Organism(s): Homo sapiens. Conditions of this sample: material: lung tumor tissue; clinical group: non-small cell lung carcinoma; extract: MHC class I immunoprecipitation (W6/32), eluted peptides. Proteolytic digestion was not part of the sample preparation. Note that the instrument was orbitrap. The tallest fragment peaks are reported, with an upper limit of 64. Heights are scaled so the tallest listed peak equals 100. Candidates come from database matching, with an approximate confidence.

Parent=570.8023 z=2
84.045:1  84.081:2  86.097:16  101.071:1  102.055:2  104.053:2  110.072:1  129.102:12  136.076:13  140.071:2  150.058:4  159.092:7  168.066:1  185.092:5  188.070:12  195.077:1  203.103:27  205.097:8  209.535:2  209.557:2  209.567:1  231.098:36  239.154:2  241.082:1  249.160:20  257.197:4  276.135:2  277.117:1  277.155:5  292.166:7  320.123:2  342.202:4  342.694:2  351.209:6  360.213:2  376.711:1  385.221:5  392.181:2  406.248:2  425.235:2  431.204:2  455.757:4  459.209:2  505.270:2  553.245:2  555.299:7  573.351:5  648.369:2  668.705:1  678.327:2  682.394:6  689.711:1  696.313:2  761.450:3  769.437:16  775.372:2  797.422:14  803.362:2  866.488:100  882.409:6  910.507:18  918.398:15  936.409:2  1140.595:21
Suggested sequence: TELDLYKKM
Confidence in the match: very strong
Lower-ranked matches: none found
Modifications: none; Calculated mass: 1139.5896 Da; Precursor error: +0.4 ppm; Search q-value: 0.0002; Protein's organism: Homo sapiens; Order not shown by the fragments: T1-E2, L5-Y6
Assigned peaks:
84.045:1[imm(E-H2O)]  84.081:2[imm(K-NH3)]  86.097:16[imm(L/I)]  101.071:1[n/a]  102.055:2[imm(E)]  104.053:2[imm(M)]  110.072:1[n/a]  129.102:12[n/a]  136.076:13[imm(Y)]  140.071:2[n/a]  150.058:4[y1]  159.092:7[n/a]  168.066:1[n/a]  185.092:5[n/a]  188.070:12[n/a]  195.077:1[n/a]  203.103:27[a2]  205.097:8[n/a]  209.535:2[n/a]  209.557:2[n/a]  209.567:1[n/a]  231.098:36[b2]  239.154:2[n/a]  241.082:1[n/a]  249.160:20[n/a]  257.197:4[n/a]  276.135:2[n/a]  277.117:1[n/a]  277.155:5[n/a]  292.166:7[n/a]  320.123:2[n/a]  342.202:4[internal LDL]  342.694:2[n/a]  351.209:6[n/a]  360.213:2[n/a]  376.711:1[n/a]  385.221:5[n/a]  392.181:2[internal DLY]  406.248:2[y3]  425.235:2[n/a]  431.204:2[n/a]  455.757:4[y7++]  459.209:2[b4]  505.270:2[n/a]  553.245:2[n/a]  555.299:7[n/a]  573.351:5[n/a]  648.369:2[n/a]  668.705:1[n/a]  678.327:2[n/a]  682.394:6[y5]  689.711:1[n/a]  696.313:2[n/a]  761.450:3[n/a]  769.437:16[n/a]  775.372:2[n/a]  797.422:14[y6]  803.362:2[n/a]  866.488:100[n/a]  882.409:6[n/a]  910.507:18[y7]  918.398:15[n/a]  936.409:2[n/a]  1140.595:21[p]